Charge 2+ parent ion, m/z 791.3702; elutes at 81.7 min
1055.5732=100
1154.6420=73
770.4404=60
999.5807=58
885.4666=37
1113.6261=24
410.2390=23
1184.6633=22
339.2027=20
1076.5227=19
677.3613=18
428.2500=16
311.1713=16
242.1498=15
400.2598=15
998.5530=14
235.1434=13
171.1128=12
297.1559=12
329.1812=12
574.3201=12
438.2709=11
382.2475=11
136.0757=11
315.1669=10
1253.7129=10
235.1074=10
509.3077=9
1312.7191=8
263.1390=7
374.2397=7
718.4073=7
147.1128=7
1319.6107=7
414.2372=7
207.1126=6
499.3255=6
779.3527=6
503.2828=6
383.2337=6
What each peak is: 136.0757 immonium Y, 235.1434 a2, 263.1390 b2, 779.3527 y6, 1076.5227 y9, 1319.6107 y11
Likeliest peptide: YVENPSLVLNC(+45.99)ER
ID confidence: 90%
PTMs: methylthio (MMTS) blocking on C11; Calculated monoisotopic mass: 1580.7327 Da; Mass error: -4.3 ppm; Intensity explained: 9%; Backbone bonds with an ion: 3 of 12; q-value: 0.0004; Source protein: Nuclear pore complex protein Nup155 (Nup155, P37199); Taxon: Rattus norvegicus; Precursor neutral mass: 1580.726 Da; Residues whose order the peaks leave open: Y1-V2, E3-N4, P5-L7, V8-R13
Looks chimeric with: LGASVVGIDPVAENIK [z=2] - 147.1128 y1, 171.1128 b2, 242.1498 b3, 329.1812 b4, 374.2397 y3, 428.2500 b5, 503.2828 y4, 574.3201 y5, 770.4404 y7, 885.4666 y8, 998.5530 y9, 1055.5732 y10, 1154.6420 y11, 1253.7129 y12

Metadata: organism=Rattus norvegicus. Recorded for this sample: strain: BXH6 recombinant inbred; material: liver; genotype: Tuft1 nonsense mutant. Digestion enzyme: trypsin. Recorded with HCD fragmentation (instrument: Orbitrap Exploris 480).